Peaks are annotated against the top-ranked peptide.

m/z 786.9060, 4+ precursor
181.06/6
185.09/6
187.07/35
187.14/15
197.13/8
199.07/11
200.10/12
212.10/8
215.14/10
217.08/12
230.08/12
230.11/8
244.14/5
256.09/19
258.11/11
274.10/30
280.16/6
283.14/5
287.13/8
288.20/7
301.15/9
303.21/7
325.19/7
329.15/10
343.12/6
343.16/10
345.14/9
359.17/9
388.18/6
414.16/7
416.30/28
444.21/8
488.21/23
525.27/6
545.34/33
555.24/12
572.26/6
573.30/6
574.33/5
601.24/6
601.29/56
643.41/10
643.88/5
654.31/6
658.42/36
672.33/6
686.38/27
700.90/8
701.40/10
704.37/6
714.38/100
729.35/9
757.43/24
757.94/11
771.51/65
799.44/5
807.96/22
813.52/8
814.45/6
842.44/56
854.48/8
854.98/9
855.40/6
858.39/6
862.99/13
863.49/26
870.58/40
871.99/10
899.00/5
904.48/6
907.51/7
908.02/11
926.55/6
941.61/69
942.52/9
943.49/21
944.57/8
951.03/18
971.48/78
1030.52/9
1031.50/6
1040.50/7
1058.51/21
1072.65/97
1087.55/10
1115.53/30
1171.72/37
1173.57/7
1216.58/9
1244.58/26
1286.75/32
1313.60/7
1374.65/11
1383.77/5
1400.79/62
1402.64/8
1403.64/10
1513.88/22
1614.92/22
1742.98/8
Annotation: 303.21 (y2), 416.30 (y3), 545.34 (y4), 658.42 (y5), 771.51 (y6), 870.58 (y7), 941.61 (y8), 1072.65 (y9), 1171.72 (y10), 1286.75 (y11), 643.88 (y11++), 1400.79 (y12), 700.90 (y12++), 1513.88 (y13), 1614.92 (y14), 807.96 (y14++), 1742.98 (y15), 871.99 (y15++), 907.51 (y16++), 951.03 (y17++), 244.14 (b2), 359.17 (b3), 488.21 (b4), 601.29 (b5), 301.15 (b5++), 714.38 (b6), 842.44 (b8), 971.48 (b9), 1058.51 (b10), 1115.53 (b11), 1244.58 (b12), 1402.64 (b14), 1383.77 (y12-NH3), 799.44 (y14-NH3++), 862.99 (y15-H2O++), 863.49 (y15-NH3++), 899.00 (y16-NH3++), 942.52 (y17-NH3++), 1040.50 (b10-H2O), 1313.60 (b13-H2O), 573.30 (a5), 686.38 (a6), 814.45 (a8), 943.49 (a9), 1030.52 (a10), 1216.58 (a12), 1374.65 (a14), 187.07 (GE internal), 187.14 (TL-CO internal), 197.13 (TL-H2O internal), 199.07 (ES-H2O internal), 200.10 (AQ internal), 212.10 (QT-H2O internal), 215.14 (TL internal), 217.08 (ES internal), 230.08 (ND internal), 230.11 (QT internal), 256.09 (GES-H2O internal), 258.11 (AGE internal), 274.10 (GES internal), 287.13 (SAQ internal), 329.15 (NDV internal), 343.16 (LND internal), 345.14 (AGES internal), 388.18 (SAQT internal), 444.21 (TLND internal), 701.40 (y12++ isotope), 908.02 (y16++ isotope), 1403.64 (b14 isotope)
Possible identities:
#1 SRDELLAGESGESAQTLNDVMAVLLELRK (90%)
PTMs: none; Molecular formula: C132H226N38O48S; Calculated monoisotopic mass: 3143.6132 Da; Mass error: -5.8 ppm; Cleavages seen: 25 of 28; Organism: Chlorobaculum tepidum; Measured neutral mass: 3143.595 Da

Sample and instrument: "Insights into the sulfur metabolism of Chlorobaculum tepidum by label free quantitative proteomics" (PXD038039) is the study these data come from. The sample is from Chlorobaculum tepidum TLS. Experimental condition: material: whole cell lysate; time: 20 hours post incubation. The sample was digested using trypsin. The data were collected using HCD fragmentation.